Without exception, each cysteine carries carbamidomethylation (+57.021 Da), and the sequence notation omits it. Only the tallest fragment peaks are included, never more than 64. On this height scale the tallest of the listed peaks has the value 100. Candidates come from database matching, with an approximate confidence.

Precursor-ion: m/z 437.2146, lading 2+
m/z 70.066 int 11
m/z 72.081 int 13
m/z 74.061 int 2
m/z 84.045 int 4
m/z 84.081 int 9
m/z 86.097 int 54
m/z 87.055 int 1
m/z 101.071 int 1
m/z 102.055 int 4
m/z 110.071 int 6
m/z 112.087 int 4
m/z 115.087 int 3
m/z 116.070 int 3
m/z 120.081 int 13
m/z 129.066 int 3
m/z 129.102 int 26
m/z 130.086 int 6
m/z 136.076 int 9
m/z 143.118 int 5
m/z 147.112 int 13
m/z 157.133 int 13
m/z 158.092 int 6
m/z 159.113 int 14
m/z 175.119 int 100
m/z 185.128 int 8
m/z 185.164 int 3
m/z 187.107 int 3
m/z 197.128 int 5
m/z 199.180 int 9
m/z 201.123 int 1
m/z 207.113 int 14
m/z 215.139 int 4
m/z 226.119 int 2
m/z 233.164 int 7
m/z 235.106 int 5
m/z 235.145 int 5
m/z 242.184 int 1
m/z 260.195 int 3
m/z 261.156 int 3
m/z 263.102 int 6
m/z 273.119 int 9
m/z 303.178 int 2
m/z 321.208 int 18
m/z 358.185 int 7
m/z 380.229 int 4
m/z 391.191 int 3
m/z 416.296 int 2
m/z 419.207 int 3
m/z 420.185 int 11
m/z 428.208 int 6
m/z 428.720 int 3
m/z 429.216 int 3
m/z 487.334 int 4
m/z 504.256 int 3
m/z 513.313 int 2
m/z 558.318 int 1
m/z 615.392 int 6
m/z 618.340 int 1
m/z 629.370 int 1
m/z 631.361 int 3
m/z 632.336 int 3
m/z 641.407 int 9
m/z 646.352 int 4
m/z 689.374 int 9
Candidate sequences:
- QPAWTDR (moderate)
Observed mass: 872.415 Da
Ion assignments: immonium P = 70.07 | immonium T = 74.06 | immonium Q-NH3 = 84.05 | a1 = 101.07 | immonium R-NH3 = 112.09 | y1-NH3 = 158.09 | y1 = 175.12 | b2 = 226.12 | y2-NH3 = 273.12 | y3 = 391.19 | precursor-H2O^2 = 428.21

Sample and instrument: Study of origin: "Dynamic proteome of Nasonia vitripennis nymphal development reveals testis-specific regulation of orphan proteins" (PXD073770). In terms of species, the sample is from Nasonia vitripennis. Proteins were subjected to digestion with trypsin. Run on Q Exactive HF.